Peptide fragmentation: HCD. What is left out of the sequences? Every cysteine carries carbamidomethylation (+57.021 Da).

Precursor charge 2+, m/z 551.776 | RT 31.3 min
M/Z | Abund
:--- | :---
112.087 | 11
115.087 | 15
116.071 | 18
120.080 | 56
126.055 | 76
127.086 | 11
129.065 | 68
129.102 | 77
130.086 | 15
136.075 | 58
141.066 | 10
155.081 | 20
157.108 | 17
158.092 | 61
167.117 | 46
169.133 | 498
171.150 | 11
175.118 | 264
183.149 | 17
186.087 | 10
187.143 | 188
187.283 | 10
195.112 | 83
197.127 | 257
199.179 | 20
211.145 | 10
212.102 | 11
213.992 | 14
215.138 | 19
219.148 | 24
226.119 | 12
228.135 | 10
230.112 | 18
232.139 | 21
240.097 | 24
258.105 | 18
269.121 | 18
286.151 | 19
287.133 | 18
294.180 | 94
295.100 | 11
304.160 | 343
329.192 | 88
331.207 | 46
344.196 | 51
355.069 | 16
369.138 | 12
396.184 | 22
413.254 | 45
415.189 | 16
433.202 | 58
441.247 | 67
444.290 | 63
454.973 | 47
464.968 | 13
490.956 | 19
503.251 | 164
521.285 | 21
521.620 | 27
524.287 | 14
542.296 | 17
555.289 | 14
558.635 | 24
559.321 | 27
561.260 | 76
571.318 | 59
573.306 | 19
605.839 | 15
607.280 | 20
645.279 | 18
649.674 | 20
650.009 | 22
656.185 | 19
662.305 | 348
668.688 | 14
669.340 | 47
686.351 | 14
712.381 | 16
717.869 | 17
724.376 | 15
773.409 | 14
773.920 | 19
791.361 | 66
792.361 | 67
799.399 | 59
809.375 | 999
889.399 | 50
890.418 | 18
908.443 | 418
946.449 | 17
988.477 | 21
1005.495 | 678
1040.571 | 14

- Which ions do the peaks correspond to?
  175.118 = y1, 304.160 = y2, 433.202 = y3, 561.260 = y4, 662.305 = y5, 809.375 = y6, 908.443 = y7, 1005.495 = y8, 503.251 = y8^2, 195.112 = b2, 294.180 = b3, 441.247 = b4, 542.296 = b5, 799.399 = b7, 157.108 = y1-18, 158.092 = y1-17, 286.151 = y2-18, 287.133 = y2-17, 415.189 = y3-18, 645.279 = y5-17, 791.361 = y6-18, 396.184 = y6-18^2, 988.477 = y8-17, 524.287 = b5-18, 167.117 = a2, 413.254 = a4, 169.133 = internal PV-28, 197.127 = internal PV, 212.102 = internal TQ-18, 230.112 = internal TQ, 240.097 = internal QE-18, 258.105 = internal QE, 344.196 = internal PVF, 112.087 = imm R-17, 120.080 = imm F, 792.361 = y6-18 13C

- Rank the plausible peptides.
  1. PPVFTQEER 0.99

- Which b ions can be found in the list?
  b2, b3, b4, b5 and b7.